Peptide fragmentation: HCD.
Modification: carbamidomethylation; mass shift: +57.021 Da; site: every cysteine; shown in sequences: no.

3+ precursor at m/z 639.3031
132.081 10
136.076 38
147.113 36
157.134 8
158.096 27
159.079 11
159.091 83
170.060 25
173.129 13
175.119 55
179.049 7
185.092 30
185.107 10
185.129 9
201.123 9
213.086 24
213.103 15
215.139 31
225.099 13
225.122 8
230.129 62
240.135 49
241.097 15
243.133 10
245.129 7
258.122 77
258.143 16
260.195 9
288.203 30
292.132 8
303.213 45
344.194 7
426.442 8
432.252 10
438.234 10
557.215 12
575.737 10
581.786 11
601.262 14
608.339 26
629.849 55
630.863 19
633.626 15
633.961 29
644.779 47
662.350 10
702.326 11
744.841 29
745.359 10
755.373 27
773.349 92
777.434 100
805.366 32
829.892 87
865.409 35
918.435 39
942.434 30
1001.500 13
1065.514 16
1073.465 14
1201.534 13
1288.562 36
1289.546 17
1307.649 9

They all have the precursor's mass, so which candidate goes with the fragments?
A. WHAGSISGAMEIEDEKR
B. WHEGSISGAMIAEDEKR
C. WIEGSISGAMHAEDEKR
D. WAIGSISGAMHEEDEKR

Final answer: D, WAIGSISGAMHEEDEKR.

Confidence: 0.99
Assignments: 773.349: y_14++; 829.892: y_15++; 159.091: immonium W; 258.122: b_2; 230.129: a_2; 175.119: y_1; 240.135: int. EK-H2O; 644.779: y_11++; 303.213: y_2; 1288.562: y_11; 865.409: y_16++; 805.366: y_6; 942.434: y_7; 744.841: y_13++; 633.961: parent-NH3+++ iso1; 258.143: int. EK; 633.626: parent-NH3+++; 1073.465: y_8; 601.262: y_10++; 1201.534: y_10; 173.129: int. SI-CO; 432.252: y_3; 201.123: int. SI; 185.129: int. AI; 157.134: int. AI-CO